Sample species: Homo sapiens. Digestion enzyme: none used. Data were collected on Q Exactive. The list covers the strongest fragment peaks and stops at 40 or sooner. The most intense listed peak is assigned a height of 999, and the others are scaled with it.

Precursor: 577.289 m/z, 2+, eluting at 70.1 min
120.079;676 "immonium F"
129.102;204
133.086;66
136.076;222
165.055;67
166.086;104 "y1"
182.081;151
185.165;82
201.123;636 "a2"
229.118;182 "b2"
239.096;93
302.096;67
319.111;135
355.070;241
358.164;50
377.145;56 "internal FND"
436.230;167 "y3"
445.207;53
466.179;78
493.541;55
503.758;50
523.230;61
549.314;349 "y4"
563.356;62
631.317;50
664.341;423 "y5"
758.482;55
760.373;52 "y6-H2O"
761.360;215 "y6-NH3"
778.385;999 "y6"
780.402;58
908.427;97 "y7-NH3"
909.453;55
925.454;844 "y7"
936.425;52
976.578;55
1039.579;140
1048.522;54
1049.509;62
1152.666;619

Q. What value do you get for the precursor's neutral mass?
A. 1152.563 Da, i.e. (m/z − 1.00728) × 2.

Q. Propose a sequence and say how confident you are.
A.
1) DLFNDLNRF [very strong, 99%]

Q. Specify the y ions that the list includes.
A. y1, y3, y4, y5, y6 and y7.